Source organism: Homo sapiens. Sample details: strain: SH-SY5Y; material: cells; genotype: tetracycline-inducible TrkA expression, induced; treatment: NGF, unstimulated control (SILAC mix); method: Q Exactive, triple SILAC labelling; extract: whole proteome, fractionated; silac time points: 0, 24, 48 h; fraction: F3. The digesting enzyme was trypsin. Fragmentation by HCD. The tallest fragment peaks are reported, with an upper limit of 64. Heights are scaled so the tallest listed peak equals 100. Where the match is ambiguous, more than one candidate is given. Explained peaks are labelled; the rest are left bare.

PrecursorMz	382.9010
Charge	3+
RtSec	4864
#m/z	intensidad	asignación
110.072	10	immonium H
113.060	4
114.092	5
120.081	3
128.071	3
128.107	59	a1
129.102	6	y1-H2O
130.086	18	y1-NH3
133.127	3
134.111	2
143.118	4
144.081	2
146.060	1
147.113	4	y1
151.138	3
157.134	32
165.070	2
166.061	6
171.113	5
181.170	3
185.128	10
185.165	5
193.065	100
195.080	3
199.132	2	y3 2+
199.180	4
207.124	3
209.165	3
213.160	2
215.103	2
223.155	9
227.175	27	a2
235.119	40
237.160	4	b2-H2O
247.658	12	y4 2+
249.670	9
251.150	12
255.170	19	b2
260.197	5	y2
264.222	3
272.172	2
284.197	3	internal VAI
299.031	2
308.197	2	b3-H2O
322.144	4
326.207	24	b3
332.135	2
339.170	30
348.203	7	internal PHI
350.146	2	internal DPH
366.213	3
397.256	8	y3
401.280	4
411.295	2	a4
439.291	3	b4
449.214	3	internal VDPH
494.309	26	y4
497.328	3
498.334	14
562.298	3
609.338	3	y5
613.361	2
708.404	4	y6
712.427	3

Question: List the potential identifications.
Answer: [Acetyl]-LVAIVDPHIK - 0.99

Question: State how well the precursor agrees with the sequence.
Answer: Calculated m/z: 382.9009; error: +0.3 ppm.

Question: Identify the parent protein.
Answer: Neutral alpha-glucosidase AB (GANAB, Q14697), residues 463 to 472.

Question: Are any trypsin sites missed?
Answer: Missed sites: 0.